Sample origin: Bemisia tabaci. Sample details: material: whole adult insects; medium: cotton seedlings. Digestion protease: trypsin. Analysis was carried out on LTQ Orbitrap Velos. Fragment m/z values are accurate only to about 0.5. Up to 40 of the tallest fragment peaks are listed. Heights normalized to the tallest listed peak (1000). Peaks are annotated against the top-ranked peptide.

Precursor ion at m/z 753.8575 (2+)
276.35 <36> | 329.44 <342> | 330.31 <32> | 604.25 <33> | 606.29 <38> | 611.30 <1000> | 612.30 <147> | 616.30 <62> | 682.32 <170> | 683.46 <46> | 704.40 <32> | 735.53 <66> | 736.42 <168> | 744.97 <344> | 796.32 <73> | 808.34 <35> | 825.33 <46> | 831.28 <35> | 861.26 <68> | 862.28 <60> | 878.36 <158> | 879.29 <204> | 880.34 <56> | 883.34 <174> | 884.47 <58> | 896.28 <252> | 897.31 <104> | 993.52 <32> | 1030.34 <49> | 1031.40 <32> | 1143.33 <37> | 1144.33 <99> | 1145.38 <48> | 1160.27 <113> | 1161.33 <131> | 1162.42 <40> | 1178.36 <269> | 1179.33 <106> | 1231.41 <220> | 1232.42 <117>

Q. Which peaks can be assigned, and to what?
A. {"329.44": "y3", "606.29": "b6-H2O", "611.30": "y6", "612.30": "y6 iso1", "616.30": "y13^2+", "682.32": "y7", "683.46": "y7 iso1", "744.97": "precursor-H2O^2+", "796.32": "y8", "808.34": "b8-NH3", "825.33": "b8", "878.36": "b9-H2O", "879.29": "b9-NH3", "880.34": "b9-NH3 iso1", "883.34": "y9", "884.47": "y9 iso1", "896.28": "b9", "897.31": "b9 iso1", "993.52": "b10", "1030.34": "y10", "1031.40": "y10 iso1", "1144.33": "y12", "1145.38": "y12 iso1", "1160.27": "b12-H2O", "1161.33": "b12-NH3", "1162.42": "b12-NH3 iso1", "1178.36": "b12", "1179.33": "b12 iso1", "1231.41": "y13", "1232.42": "y13 iso1"}

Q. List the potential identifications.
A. FQSGGFSNAPGQPGR (0.99)